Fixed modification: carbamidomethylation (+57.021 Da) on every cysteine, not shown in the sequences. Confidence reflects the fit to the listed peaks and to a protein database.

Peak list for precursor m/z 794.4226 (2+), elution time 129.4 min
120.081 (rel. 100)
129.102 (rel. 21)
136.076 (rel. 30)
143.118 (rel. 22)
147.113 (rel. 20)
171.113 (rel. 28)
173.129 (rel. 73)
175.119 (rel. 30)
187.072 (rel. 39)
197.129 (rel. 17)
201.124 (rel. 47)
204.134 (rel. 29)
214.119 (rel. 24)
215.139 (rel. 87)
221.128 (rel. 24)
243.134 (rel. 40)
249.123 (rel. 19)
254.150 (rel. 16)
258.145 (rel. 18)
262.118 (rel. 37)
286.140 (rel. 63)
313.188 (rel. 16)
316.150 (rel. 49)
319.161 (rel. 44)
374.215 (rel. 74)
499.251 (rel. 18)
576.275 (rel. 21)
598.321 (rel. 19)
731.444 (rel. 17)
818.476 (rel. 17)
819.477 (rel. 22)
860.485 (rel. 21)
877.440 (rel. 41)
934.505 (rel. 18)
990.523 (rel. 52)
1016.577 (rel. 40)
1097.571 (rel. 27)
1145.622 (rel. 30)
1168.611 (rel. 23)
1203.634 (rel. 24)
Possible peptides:
* DAVVNVITSISN(+0.98)AQR	near certain, 98%
Modified residues: deamidation on N12 | Elemental formula: C66H114N20O25 | Protein: Annexin (nex-1, G5EEA8) | Protein positions: 33-47 | Observed mass: 1586.831 Da | Order taken from the database: D1-A2, T8-I10, S11-N12, A13-Q14
Marked peaks: y1 = 175.119; b2 = 187.072; a3 = 258.145; b3 = 286.140; internal VVN = 313.188; internal ISN(+0.98) = 316.150; y3 = 374.215; b5 = 499.251; y5 = 576.275; b6 = 598.321; y8 = 877.440; y9 = 990.523; y11 = 1203.634

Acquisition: The study's record names Caenorhabditis elegans and Homo sapiens. Protease used: trypsin. Fragmentation: HCD; instrument: Q Exactive HF.